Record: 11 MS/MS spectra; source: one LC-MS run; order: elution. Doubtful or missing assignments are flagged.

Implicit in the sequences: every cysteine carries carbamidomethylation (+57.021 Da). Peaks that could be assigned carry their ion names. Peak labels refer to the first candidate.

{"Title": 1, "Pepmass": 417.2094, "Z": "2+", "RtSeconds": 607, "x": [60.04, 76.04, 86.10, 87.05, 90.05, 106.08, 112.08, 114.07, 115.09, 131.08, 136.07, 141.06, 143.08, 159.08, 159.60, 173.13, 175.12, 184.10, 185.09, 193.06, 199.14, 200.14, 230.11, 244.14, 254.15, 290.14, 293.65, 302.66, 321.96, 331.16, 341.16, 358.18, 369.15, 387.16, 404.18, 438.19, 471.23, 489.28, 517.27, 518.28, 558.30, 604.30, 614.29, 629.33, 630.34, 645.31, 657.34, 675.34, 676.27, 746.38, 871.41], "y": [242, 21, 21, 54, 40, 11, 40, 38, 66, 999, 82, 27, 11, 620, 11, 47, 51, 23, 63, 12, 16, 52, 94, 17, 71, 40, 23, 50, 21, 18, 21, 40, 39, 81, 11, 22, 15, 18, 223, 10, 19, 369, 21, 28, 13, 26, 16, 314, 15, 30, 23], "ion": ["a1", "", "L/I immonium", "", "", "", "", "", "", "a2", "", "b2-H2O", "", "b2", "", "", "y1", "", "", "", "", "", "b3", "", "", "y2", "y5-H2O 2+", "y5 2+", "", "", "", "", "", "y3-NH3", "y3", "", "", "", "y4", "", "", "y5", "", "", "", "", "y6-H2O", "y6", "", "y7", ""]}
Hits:
1. SAASLNS[+27.9949]R, probability 90%

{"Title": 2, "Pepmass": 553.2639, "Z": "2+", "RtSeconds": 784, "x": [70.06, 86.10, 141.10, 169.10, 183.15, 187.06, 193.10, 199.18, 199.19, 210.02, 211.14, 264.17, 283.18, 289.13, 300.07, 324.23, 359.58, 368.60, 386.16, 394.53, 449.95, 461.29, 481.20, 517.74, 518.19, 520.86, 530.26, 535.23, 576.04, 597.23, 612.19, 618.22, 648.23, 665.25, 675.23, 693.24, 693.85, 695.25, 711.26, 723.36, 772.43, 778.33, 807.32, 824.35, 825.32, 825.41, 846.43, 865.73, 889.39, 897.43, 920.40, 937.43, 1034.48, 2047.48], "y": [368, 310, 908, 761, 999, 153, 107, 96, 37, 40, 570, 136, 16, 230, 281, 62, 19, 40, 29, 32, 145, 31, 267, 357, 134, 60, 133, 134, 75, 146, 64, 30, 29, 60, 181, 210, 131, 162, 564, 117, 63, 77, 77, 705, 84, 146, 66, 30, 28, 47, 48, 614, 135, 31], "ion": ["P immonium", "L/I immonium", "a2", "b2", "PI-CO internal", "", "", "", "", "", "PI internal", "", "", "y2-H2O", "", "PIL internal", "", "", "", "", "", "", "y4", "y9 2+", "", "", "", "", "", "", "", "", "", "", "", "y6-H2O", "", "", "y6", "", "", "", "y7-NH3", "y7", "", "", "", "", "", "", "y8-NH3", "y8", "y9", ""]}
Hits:
1. APILS[+27.9949]DSSCK, probability 85%

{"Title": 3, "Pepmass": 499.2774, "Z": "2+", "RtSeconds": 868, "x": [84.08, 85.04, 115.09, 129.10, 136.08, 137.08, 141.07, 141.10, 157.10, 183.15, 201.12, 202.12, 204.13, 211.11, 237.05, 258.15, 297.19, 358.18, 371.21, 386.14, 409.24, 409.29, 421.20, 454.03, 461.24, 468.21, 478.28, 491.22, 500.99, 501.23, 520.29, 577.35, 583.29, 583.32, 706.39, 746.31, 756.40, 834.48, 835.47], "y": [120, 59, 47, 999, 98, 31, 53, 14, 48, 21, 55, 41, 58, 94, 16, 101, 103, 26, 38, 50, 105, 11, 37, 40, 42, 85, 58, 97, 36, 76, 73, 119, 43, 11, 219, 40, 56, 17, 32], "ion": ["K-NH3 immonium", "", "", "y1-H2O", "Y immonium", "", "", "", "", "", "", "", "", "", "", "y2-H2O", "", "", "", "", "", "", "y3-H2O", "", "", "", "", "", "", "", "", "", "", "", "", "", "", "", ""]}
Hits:
1. KAASSLYEK picked at isotope +1, probability 60%

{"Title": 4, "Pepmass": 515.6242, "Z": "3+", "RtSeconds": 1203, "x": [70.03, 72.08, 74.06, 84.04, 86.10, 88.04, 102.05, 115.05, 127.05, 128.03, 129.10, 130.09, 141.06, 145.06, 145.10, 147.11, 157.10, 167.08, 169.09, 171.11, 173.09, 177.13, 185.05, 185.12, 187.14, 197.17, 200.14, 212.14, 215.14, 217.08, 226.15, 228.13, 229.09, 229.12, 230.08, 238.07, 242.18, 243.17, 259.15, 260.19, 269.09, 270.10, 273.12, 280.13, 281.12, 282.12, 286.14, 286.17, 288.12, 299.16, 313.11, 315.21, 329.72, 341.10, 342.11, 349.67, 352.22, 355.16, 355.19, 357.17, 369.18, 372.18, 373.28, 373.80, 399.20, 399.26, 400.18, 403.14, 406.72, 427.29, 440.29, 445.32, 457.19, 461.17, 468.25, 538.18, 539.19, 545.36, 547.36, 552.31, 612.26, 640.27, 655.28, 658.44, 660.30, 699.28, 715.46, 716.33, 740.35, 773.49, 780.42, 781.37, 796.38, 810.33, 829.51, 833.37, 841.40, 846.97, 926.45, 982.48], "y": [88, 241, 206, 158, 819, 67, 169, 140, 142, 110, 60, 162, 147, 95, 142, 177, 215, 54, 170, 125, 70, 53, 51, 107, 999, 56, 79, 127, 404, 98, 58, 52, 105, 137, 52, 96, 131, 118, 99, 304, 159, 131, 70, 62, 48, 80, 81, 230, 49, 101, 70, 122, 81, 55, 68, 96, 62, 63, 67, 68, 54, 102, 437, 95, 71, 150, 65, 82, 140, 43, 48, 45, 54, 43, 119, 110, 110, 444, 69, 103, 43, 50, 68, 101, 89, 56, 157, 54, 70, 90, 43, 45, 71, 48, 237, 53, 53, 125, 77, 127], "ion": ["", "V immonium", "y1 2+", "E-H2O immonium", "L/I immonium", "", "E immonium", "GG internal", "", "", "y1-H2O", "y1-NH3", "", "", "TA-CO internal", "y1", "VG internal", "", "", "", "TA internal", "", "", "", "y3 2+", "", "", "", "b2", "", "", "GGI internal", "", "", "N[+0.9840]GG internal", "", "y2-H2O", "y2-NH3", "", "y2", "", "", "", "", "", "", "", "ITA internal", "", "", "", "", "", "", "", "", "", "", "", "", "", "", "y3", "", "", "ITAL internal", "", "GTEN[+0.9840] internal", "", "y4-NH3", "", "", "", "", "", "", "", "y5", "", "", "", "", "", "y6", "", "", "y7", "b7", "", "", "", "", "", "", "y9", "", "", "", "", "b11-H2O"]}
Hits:
1. TLVGTEN[+0.9840]GGGITALLK, probability 90%

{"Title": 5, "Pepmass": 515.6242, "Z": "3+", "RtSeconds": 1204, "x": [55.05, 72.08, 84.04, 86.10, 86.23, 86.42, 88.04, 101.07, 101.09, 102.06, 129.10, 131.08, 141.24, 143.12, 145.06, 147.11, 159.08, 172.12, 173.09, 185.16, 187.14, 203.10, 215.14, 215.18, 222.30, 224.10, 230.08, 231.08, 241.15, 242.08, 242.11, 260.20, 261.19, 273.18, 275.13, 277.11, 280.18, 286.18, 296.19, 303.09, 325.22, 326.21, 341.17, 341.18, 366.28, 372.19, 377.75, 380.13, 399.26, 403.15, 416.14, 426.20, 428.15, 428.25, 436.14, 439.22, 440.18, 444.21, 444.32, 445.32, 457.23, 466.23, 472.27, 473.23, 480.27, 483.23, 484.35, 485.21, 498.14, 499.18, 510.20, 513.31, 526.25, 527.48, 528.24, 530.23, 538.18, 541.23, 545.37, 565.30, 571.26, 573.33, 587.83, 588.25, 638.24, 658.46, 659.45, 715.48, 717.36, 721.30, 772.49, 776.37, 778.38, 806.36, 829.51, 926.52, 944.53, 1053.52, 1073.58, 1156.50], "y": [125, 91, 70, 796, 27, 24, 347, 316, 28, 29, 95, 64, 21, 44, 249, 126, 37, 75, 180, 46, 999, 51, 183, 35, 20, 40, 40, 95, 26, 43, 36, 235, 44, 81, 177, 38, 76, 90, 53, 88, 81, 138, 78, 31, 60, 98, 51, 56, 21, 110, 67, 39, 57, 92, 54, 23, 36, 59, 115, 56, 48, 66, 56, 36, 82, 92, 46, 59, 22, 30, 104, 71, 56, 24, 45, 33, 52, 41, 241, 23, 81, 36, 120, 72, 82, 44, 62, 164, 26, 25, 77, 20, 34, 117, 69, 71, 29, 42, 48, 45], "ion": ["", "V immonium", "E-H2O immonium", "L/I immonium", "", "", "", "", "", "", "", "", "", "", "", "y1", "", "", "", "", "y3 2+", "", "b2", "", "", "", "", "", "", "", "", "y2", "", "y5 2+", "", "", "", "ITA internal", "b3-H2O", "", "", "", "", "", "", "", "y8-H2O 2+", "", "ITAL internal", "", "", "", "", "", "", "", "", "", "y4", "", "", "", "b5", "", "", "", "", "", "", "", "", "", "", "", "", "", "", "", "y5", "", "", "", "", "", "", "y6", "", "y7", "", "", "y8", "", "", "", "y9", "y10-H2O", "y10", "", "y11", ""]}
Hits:
1. TLVGTEN[+0.9840]GGGITALLK, probability 90%

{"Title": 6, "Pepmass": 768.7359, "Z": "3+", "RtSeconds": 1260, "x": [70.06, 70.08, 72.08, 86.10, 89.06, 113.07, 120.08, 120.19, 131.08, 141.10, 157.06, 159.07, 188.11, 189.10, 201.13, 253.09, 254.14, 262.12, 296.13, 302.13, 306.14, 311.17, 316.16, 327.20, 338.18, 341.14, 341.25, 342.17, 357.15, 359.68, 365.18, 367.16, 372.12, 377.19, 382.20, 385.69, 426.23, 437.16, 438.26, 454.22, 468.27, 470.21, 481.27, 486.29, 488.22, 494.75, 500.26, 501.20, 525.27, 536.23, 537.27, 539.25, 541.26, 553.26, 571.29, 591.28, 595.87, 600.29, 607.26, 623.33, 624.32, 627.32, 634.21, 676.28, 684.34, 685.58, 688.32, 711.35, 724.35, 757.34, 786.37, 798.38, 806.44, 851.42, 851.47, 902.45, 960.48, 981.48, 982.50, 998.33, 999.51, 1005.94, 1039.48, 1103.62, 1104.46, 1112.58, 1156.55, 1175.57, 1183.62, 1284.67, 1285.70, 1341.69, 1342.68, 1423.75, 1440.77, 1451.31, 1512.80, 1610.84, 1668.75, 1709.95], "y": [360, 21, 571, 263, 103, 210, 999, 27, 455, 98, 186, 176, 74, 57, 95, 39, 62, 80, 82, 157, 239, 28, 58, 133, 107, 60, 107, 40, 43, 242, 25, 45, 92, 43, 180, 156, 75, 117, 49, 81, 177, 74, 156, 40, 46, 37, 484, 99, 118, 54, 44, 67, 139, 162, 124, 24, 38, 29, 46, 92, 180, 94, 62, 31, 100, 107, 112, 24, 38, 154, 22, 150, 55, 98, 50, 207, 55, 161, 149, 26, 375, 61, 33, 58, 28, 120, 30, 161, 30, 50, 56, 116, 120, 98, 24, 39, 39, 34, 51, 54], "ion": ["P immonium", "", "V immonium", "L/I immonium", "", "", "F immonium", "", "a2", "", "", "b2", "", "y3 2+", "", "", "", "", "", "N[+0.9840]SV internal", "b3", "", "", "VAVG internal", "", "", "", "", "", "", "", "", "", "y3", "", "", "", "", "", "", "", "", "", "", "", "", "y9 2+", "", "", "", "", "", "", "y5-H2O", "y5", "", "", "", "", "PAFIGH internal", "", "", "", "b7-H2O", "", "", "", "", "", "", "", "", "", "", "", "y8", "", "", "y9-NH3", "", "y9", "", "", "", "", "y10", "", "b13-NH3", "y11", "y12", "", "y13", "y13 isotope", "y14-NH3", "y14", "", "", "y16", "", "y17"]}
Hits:
1. SAFSN[+0.9840]SVVAVGTAIPAFIGHTEK, probability 60%

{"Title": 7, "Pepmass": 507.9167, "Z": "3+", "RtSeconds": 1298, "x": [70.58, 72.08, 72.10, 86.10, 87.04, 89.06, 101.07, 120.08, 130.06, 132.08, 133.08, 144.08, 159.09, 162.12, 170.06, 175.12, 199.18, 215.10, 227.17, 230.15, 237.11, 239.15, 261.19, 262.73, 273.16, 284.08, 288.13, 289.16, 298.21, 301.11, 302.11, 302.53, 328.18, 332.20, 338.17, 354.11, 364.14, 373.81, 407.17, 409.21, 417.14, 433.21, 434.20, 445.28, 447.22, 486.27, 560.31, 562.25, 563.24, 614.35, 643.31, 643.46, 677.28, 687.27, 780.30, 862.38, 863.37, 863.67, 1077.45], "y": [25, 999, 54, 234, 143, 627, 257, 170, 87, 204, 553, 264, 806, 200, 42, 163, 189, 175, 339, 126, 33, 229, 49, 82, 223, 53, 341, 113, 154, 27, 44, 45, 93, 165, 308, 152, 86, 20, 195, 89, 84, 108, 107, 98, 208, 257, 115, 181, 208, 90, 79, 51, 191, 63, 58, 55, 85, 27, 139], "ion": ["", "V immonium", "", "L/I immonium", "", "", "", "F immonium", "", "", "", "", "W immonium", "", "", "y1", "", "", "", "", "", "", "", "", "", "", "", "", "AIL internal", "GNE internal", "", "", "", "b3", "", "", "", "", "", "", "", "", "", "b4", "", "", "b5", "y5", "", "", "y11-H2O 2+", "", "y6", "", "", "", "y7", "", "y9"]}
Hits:
1. FAILDVWN[+0.9840]GNESR, probability 85%
2. FAILDVWNGN[+0.9840]ESR, probability 15%
These differ only in where the modification sits.

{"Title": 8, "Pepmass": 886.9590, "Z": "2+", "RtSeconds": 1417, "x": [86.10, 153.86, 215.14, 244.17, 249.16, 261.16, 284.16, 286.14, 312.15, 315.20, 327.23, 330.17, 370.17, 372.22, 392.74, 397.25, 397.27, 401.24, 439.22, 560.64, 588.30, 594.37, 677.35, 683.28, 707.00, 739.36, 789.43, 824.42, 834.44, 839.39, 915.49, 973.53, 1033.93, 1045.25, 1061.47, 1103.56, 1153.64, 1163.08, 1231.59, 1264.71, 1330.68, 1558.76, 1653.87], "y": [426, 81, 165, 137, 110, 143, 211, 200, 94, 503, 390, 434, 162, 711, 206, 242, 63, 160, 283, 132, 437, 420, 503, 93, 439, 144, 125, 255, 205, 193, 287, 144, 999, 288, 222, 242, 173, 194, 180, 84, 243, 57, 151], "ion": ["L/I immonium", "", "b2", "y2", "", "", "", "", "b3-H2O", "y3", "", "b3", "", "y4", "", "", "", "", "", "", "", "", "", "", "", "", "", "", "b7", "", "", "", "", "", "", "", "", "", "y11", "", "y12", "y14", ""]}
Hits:
1. ITS[+27.9949]LVEYLSYFGGAPK, probability 85%

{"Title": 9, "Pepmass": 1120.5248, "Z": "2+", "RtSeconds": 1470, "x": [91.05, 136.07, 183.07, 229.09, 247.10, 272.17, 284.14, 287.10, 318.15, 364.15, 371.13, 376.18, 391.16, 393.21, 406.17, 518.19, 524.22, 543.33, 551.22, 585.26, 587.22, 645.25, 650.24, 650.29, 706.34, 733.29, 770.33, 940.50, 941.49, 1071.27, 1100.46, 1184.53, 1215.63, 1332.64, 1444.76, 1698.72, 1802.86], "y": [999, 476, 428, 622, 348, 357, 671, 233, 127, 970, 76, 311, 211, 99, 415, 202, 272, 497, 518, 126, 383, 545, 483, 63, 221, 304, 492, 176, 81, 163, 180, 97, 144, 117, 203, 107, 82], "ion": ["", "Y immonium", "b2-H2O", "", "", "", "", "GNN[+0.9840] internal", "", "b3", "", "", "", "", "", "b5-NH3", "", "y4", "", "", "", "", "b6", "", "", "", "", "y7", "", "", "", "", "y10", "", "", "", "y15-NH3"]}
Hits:
1. EAYGNN[+0.9840]FLDFGAAYYPWLK, probability 35%
2. EAYGN[+0.9840]NFLDFGAAYYPWLK, probability 25%

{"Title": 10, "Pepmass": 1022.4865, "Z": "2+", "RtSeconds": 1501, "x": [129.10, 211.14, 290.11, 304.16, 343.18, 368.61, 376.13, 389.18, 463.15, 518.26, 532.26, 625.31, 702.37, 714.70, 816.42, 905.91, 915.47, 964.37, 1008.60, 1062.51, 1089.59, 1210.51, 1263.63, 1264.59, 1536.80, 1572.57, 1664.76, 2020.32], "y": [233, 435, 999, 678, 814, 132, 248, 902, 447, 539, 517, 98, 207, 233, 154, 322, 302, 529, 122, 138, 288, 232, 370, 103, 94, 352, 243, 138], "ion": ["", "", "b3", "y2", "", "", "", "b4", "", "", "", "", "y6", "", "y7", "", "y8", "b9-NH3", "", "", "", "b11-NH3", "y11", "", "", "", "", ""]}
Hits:
1. MGTVEDFSNFVNAVIDER picked at isotope +1, probability 75%

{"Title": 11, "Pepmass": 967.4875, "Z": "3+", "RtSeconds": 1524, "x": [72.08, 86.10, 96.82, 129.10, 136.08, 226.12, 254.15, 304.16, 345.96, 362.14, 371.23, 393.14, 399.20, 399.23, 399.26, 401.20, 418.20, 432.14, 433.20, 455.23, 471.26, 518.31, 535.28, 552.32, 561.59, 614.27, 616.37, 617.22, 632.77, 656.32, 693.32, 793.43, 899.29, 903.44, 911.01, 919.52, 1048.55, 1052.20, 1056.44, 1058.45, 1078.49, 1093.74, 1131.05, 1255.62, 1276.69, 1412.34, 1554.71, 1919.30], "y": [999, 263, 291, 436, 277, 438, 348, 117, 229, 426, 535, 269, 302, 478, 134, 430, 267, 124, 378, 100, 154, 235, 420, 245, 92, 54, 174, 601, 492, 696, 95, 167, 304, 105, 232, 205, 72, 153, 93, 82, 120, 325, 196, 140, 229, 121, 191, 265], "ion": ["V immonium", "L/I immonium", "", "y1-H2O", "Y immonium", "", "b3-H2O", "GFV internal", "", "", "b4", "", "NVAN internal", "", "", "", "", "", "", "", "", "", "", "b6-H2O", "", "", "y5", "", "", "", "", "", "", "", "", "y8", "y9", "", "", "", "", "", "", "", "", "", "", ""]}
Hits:
1. ATVVQADEFDYTNVANLEGFVELLNK picked at isotope +1, probability 55%

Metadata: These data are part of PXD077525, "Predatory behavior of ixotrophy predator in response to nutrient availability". Sample origin: Saprospira sp. CCB-QB6. Recorded for this sample: strain: CCB-QB6; material: culture supernatant (secreted proteins); medium: high-nutrient; time: 9 h. The sample was digested using trypsin. Peptides were fragmented with CID and the spectra were recorded on 6550 iFunnel Q-TOF LC/MS.